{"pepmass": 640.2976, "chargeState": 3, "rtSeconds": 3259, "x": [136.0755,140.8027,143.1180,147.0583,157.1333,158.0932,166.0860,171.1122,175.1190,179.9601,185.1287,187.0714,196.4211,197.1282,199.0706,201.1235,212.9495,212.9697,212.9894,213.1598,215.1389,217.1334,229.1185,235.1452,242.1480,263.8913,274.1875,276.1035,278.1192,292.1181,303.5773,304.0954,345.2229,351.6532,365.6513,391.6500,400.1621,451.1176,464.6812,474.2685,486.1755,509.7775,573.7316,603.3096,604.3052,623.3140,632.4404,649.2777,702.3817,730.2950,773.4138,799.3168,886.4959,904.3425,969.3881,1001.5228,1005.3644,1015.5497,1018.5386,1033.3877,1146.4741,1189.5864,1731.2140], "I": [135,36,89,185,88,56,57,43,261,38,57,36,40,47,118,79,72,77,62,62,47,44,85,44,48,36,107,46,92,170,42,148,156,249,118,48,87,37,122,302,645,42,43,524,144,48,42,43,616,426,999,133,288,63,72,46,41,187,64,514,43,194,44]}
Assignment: HSM[Oxidation]NPFC[Propionamide]EIAVEEAVR
Est. probability: 0.99
Molecular formula: C81H127N23O27S2
Share of listed intensity explained: 72%
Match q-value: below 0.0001
Neutral mass: 1917.871 Da
Residues whose order the peaks leave open: H1-N4
Matched peaks:
143.1180: internal-AV-CO
157.1333: internal-IA-CO
158.0932: y1-NH3
171.1122: internal-AV
175.1190: y1
185.1287: internal-IA
201.1235: internal-VE-CO
229.1185: internal-VE
274.1875: y2
276.1035: internal-C[Propionamide]E-CO
292.1181: b5 2+
304.0954: internal-C[Propionamide]E
345.2229: y3
365.6513: b6 2+
474.2685: y4
486.1755: b4
573.7316: b9 2+
603.3096: y5
702.3817: y6
730.2950: b6
773.4138: y7
886.4959: y8
904.3425: b7
969.3881: b8-CH4SO
1015.5497: y9
1033.3877: b8
1146.4741: b9
1189.5864: y10

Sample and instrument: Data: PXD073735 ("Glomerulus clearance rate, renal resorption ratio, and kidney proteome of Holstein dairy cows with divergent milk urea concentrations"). Derived from Bos taurus. Sample conditions: strain: German Holstein; material: kidney cortex and medulla; medium: total mixed ration, 15% crude protein. Enzyme used for proteolysis: trypsin. For these measurements the instrument was Q Exactive HF.